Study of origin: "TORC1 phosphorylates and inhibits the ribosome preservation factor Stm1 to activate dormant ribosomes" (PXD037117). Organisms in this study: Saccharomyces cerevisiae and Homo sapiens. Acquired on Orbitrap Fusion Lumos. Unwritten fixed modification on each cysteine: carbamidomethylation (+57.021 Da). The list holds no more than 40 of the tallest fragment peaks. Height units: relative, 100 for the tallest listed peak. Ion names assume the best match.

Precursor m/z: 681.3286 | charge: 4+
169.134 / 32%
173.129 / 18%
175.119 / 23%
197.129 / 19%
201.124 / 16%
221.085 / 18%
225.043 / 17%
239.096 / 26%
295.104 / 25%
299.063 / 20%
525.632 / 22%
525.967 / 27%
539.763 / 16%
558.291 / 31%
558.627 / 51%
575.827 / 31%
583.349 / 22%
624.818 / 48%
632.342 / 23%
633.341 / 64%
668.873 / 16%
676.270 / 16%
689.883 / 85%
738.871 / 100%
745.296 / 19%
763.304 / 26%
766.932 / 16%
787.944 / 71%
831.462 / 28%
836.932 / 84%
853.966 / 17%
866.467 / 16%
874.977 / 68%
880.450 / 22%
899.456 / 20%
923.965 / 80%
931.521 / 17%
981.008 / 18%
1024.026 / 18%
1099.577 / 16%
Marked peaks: no ion series assigned
Interpretation: none found
Observed mass: 2721.285 Da